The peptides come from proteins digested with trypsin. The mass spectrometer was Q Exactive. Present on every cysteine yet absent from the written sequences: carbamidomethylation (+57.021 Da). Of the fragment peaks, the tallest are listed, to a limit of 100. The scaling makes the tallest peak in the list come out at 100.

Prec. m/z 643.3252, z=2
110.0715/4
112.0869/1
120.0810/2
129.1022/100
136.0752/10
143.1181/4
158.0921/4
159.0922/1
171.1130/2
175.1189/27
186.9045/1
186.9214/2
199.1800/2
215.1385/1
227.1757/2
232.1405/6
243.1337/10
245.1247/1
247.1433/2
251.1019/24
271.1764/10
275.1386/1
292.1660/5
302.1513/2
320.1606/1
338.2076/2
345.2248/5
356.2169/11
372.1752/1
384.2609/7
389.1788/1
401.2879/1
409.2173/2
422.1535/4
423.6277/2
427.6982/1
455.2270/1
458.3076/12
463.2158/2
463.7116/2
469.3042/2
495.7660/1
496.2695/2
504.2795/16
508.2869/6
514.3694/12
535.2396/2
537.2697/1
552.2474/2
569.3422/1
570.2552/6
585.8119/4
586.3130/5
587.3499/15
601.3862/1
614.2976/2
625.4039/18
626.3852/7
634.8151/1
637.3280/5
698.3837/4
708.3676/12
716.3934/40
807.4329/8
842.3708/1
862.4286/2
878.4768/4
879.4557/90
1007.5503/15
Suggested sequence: DYKYEELLGR (secure)
Elemental formula: C58H88N14O19; Monoisotopic mass: 1284.6350 Da; Mass error: +0.6 ppm; Bonds covered: 9 of 9; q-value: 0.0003
Peak annotations: 175.12 (y1), 232.14 (y2), 345.22 (y3), 458.31 (y4), 587.35 (y5), 716.39 (y6), 879.46 (y7), 1007.55 (y8), 504.28 (y8^2), 585.81 (y9^2), 570.26 (b4), 158.09 (y1-17), 569.34 (y5-18), 698.38 (y6-18), 862.43 (y7-17), 495.77 (y8-17^2), 389.18 (b3-18), 552.25 (b4-18), 251.10 (a2), 634.82 (p-17^2), 143.12 (internal LG-28), 171.11 (internal LG), 199.18 (internal LL-28), 215.14 (internal EL-28), 227.18 (internal LL), 243.13 (internal EL), 292.17 (internal YK), 338.21 (internal ELL-18), 356.22 (internal ELL), 372.18 (internal EEL), 422.15 (internal YEE), 455.23 (internal YKY), 535.24 (internal YEEL), 112.09 (imm(R-17)), 136.08 (imm(Y))